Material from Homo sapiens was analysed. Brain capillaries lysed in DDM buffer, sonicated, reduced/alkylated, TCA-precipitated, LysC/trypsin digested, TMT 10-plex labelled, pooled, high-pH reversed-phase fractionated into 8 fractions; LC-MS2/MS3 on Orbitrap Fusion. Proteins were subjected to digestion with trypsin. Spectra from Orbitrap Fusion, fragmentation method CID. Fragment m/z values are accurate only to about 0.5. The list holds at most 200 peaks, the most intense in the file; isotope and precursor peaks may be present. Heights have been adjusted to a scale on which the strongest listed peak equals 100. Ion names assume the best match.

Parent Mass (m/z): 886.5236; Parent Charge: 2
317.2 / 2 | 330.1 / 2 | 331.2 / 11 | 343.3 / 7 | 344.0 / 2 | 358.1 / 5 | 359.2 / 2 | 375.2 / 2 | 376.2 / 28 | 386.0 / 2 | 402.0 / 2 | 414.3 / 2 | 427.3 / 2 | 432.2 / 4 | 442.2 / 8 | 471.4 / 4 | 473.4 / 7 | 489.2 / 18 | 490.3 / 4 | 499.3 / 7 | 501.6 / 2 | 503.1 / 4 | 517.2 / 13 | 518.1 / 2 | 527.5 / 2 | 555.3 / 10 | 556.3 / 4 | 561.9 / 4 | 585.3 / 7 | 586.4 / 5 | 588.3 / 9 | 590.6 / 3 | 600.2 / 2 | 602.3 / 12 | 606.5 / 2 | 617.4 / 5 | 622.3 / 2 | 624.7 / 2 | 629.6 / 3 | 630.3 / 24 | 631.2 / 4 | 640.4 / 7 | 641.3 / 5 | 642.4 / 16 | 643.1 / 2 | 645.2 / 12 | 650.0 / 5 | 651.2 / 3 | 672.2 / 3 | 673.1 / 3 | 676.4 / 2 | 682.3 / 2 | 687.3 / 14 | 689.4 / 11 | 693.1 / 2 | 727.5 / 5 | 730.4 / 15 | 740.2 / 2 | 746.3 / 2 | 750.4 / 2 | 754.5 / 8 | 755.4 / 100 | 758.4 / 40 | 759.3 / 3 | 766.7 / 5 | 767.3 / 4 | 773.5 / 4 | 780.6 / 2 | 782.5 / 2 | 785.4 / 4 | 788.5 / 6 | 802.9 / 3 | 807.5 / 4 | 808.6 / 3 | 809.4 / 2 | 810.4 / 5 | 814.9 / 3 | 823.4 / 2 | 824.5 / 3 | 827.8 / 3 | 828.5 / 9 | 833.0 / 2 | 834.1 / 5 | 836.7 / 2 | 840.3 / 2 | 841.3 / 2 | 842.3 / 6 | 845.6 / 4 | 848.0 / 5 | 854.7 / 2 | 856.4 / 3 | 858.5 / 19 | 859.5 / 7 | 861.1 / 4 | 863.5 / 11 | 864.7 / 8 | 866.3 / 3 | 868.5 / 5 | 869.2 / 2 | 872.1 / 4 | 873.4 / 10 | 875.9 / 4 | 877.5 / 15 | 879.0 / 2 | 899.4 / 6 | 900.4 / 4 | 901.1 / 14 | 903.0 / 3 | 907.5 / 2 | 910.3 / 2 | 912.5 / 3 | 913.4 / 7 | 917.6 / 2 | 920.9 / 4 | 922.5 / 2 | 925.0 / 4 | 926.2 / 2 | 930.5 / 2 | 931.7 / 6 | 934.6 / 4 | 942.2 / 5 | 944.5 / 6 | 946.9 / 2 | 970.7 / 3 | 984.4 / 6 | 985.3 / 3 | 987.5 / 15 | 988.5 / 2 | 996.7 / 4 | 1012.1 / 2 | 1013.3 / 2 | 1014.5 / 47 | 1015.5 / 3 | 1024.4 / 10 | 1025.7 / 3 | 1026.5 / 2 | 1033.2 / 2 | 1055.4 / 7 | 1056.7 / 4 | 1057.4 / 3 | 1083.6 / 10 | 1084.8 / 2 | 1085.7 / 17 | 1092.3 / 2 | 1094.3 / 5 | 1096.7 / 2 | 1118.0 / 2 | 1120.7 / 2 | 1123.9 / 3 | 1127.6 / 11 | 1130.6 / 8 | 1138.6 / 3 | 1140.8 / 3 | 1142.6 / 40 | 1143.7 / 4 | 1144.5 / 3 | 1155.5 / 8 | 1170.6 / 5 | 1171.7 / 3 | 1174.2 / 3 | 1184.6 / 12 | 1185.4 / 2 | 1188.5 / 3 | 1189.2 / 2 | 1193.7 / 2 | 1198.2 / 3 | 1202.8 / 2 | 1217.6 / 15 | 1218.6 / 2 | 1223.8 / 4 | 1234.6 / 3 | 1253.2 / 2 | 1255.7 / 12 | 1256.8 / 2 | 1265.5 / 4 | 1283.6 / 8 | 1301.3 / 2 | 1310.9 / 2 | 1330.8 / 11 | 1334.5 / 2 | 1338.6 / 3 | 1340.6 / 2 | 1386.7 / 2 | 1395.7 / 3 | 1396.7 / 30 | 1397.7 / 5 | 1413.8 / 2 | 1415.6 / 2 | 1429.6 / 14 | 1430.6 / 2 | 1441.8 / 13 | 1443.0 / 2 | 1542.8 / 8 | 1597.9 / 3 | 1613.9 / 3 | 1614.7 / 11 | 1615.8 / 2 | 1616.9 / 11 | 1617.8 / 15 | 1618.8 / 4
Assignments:
376.2,y1 +K[+229.1629]
588.3,y3 +PD
645.2,y4 +G
758.4,y5 +L
873.4,y6 +D
944.5,y7 +A
1130.6,y8 +W
1217.6,y9 +S
1330.8,y10 +L
1429.6,y11 +V
343.3,b1 +[+229.1629]-L
442.2,b2 +V
555.3,b3 +L
642.4,b4 +S
828.5,b5 +W
1014.5,b7 +AD
1127.6,b8 +L
1184.6,b9 +G
1396.7,b11 +PD
856.4,y6-NH3
810.4,b5-H2O
877.5,p-H2O^2
556.3,b3 M+1
759.3,y5 M+1
1015.5,b7 M+1
1185.4,b9 M+1
1218.6,y9 M+1
1397.7,b11 M+1
1430.6,y11 M+1
Candidate: [+229.1629]-LVLSWADLGPDK[+229.1629] [almost certain, 99%]
Calculated monoisotopic mass: 1771.0286 Da; Mass error: +2.3 ppm; Explained intensity: 28%; Bond coverage: 10 of 11